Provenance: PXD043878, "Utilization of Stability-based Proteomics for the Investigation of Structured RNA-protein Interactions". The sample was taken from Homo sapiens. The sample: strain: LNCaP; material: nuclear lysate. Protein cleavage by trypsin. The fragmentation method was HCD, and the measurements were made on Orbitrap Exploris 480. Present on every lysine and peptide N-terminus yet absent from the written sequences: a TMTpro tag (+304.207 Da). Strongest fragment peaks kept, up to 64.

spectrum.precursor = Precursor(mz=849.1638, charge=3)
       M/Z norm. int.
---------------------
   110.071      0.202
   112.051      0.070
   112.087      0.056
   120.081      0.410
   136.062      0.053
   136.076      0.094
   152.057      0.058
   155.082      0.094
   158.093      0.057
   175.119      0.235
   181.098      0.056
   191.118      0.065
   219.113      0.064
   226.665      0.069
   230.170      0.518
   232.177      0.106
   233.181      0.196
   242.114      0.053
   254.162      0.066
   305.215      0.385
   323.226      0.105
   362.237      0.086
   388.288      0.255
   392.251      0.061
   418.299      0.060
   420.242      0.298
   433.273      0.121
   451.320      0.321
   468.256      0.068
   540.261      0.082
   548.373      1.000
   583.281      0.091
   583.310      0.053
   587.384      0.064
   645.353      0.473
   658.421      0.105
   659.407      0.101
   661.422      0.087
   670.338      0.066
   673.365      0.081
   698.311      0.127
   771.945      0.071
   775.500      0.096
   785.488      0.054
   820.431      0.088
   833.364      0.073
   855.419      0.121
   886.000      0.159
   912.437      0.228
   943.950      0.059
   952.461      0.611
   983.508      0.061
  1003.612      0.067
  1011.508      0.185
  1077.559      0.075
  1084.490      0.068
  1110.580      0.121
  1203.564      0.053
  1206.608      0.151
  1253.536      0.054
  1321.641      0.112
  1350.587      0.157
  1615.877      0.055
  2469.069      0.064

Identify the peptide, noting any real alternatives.
DYSGQGVVKLDVQPK
Estimated probability: 0.99
Lower-ranked matches: none

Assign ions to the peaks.
- imm(Y), 136.076
- intact tag, 305.215
- a1, 392.251
- b1, 420.242
- y1, 451.320
- y2, 548.373
- b2, 583.310
- y3-H2O, 658.421
- y3-NH3, 659.407
- internal KLD, 661.422
- b3, 670.338
- b9++, 771.945
- y4, 775.500
- b5, 855.419
- b11++, 886.000
- b6, 912.437
- a7, 983.508
- y6, 1003.612
- b7, 1011.508
- b8, 1110.580

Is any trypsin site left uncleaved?
missed=1; after K9.